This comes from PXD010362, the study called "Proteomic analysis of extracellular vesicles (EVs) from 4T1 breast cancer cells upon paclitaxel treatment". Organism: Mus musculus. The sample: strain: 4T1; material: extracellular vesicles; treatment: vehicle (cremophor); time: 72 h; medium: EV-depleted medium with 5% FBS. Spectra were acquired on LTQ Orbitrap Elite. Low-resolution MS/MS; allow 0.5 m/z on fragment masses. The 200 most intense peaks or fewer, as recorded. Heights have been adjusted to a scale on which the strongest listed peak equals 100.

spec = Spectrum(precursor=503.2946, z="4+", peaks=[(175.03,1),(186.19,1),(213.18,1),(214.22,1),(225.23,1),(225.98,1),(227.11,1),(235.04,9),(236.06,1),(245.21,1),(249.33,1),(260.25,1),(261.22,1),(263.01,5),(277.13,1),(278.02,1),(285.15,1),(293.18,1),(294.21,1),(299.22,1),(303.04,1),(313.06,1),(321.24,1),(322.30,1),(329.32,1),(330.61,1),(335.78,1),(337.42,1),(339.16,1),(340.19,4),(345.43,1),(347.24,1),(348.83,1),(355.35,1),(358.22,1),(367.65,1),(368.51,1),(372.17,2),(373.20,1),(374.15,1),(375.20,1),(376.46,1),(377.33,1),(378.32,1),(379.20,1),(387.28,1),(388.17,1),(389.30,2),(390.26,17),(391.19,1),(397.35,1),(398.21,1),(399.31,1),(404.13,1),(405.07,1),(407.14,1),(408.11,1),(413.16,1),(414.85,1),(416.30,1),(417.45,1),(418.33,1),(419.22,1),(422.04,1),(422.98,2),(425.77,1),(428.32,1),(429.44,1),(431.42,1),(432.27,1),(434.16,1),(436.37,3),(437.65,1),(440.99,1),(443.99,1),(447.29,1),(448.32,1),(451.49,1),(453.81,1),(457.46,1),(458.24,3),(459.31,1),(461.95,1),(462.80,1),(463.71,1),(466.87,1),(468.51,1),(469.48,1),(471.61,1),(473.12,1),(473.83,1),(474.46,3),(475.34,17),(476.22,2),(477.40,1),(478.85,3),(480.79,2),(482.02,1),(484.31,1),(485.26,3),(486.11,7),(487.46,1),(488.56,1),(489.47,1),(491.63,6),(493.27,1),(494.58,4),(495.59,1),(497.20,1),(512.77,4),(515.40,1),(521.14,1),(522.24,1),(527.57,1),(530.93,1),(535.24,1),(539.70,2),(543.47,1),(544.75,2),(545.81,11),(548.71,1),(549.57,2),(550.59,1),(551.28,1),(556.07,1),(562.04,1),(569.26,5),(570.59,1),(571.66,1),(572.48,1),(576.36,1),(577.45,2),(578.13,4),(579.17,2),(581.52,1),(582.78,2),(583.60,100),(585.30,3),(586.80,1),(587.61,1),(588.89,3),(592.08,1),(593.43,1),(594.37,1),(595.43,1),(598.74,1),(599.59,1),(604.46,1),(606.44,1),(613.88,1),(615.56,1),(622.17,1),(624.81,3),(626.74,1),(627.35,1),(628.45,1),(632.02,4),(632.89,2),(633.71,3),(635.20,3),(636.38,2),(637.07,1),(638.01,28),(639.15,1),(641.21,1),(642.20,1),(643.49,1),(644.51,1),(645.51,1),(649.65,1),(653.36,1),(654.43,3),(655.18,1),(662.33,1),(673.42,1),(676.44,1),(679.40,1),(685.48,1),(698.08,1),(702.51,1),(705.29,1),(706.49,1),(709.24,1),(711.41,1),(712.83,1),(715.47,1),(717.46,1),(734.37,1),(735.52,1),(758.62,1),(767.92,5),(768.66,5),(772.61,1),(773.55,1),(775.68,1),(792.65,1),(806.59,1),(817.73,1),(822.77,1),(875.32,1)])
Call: no reliable match
Precursor neutral mass: 2009.149 Da